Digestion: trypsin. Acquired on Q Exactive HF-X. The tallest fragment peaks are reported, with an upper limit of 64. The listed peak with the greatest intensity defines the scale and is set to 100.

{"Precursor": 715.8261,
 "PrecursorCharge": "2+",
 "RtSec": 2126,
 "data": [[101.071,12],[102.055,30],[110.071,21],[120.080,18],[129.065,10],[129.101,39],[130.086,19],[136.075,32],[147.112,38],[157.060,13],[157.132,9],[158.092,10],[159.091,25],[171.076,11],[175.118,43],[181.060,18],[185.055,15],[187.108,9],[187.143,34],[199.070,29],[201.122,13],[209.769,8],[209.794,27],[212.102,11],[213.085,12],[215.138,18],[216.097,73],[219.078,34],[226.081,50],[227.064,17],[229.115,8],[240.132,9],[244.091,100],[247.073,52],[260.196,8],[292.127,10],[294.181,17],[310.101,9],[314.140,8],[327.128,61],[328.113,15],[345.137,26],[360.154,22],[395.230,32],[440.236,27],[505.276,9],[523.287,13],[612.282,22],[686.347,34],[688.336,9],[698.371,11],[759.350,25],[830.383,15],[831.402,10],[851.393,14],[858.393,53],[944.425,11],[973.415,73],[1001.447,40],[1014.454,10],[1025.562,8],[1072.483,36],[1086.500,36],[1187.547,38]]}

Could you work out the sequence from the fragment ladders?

Converting the precursor at m/z 715.8261 (2+) to neutral mass gives 1429.638 Da.

The y ions, taken from the C-terminus, build up from water plus a proton (19.018):
y1 147.112: +128.094 = K
y2 294.181: +147.069 = F
y3 395.230: +101.049 = T
y4 523.287: +128.057 = Q
y5 686.347: +163.060 = Y
y7 858.393: +172.046 = perhaps D + G (order unknown)
y8 973.415: +115.022 = D
y9 1086.500: +113.085 = L/I
y10 1187.547: +101.047 = T
The gap from the last y ion to the whole peptide (MH+) is 243.10, which corresponds to perhaps D + Q, or E + N, or G + W (order unknown)

b series, read from the N-terminus, beginning at a proton (1.007):
b2 244.091: +243.084 = perhaps D + Q, or E + N, or G + W (order unknown)
b3 345.137: +101.046 = T

These singly charged ions give only part of the sequence: (243.084 Da)TLD(172.046 Da)YQTFK. Mass does not tell L from I, so L stands for either.

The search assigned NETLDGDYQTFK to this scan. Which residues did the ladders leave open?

- NE: calculated 243.086, observed 243.084
- GD: calculated 172.048, observed 172.046
Its calculated mass is 1429.636 Da, and the precursor gives 1429.638.

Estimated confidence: 0.99
Peak identities: 244.091 b2 | 973.415 y8 | 216.097 a2 | 327.128 b3-H2O | 858.393 y7 | 226.081 b2-H2O | 129.101 y1-H2O | 1187.547 y10 | 147.112 y1 | 1086.500 y9 | 686.347 y5 | 187.143 internal TL-CO | 136.075 imm. Y | 395.230 y3 | 102.055 imm. E | 345.137 b3 | 130.086 y1-NH3 | 120.080 imm. F | 215.138 internal TL | 227.064 b2-NH3 | 294.181 y2 | 328.113 b3-NH3 | 201.122 internal LD-CO | 523.287 y4 | 101.071 imm. Q | 292.127 internal YQ | 505.276 y4-H2O | 229.115 internal LD